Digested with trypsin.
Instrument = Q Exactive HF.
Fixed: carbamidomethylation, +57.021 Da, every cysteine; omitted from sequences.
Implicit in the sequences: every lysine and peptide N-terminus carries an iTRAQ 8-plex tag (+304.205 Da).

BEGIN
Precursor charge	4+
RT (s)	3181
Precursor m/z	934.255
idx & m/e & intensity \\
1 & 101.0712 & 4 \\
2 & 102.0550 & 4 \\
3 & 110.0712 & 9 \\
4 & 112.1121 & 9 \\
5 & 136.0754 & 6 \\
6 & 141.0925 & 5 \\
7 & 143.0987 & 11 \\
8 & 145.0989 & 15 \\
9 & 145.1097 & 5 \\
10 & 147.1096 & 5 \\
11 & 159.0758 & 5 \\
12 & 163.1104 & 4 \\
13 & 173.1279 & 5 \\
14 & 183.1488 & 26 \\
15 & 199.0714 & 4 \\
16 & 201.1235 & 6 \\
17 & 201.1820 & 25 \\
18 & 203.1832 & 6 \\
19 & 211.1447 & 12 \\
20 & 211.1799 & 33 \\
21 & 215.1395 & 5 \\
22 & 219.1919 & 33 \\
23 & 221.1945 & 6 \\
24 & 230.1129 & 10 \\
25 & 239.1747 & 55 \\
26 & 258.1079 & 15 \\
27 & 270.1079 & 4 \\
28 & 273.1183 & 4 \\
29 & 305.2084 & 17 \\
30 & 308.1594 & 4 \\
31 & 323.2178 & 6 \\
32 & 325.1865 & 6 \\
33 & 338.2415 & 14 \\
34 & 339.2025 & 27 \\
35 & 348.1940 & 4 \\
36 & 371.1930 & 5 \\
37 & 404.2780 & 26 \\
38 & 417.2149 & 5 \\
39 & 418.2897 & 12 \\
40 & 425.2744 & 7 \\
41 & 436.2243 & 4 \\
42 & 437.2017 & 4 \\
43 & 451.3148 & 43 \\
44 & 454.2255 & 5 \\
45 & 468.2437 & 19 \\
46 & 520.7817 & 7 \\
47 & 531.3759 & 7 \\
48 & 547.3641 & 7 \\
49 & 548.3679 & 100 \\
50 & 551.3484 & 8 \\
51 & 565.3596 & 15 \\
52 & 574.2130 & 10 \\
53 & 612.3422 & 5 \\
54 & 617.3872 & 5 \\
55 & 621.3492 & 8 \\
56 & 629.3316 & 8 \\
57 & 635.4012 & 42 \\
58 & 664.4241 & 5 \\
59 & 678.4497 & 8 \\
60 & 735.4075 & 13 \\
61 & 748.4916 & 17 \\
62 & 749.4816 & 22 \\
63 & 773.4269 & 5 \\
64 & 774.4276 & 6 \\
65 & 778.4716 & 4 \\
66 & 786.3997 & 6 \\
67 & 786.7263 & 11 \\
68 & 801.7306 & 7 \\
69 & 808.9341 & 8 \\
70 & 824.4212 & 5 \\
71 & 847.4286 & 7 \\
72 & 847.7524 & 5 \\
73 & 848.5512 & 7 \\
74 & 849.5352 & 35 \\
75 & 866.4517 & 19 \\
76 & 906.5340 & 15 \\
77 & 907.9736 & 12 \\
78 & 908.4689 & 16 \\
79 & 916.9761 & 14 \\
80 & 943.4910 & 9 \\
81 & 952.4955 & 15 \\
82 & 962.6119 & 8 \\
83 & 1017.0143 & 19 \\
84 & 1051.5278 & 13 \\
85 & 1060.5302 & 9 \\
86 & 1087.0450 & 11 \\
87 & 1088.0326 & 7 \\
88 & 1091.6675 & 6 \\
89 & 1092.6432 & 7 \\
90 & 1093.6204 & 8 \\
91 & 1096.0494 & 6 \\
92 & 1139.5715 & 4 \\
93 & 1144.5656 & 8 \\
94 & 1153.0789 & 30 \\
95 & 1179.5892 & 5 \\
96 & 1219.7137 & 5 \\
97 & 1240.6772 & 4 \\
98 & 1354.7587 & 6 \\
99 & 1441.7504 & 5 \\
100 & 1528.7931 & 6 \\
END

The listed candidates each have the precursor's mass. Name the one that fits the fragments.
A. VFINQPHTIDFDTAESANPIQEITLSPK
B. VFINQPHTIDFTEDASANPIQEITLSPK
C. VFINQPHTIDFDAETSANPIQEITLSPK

Selected: A, VFINQPHTIDFDTAESANPIQEITLSPK. Tally of matched b and y ions: 26 for A, 23 for B and 24 for C.

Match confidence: 99%
Annotation: 451.31 (y1); 548.37 (y2); 635.40 (y3); 748.49 (y4); 849.54 (y5); 425.27 (y5^2); 962.61 (y6); 1091.67 (y7); 1219.71 (y8); 943.49 (y23^3); 404.28 (b1); 551.35 (b2); 664.42 (b3); 778.47 (b4); 906.53 (b5); 621.35 (b8^2); 1354.76 (b9); 735.41 (b10^2); 808.93 (b11^2); 866.45 (b12^2); 916.98 (b13^2); 952.50 (b14^2); 1017.01 (b15^2); 1060.53 (b16^2); 1096.05 (b17^2); 1153.08 (b18^2); 617.39 (y3-H2O); 612.34 (b8-H2O^2); 907.97 (b13-H2O^2); 908.47 (b13-NH3^2); 1051.53 (b16-H2O^2); 1087.05 (b17-H2O^2); 1144.57 (b18-NH3^2); 159.08 (internal SA); 173.13 (internal LS-CO); 183.15 (internal PI-CO); 201.12 (internal LS); 211.14 (internal PI); 215.14 (internal TI); 230.11 (internal QE-CO); 258.11 (internal QE); 273.12 (internal SAN); 325.19 (internal NPI); 339.20 (internal PIQ); 371.19 (internal IQE); 468.24 (internal PIQE); 101.07 (Imm-Q); 102.06 (Imm-E); 110.07 (Imm-H)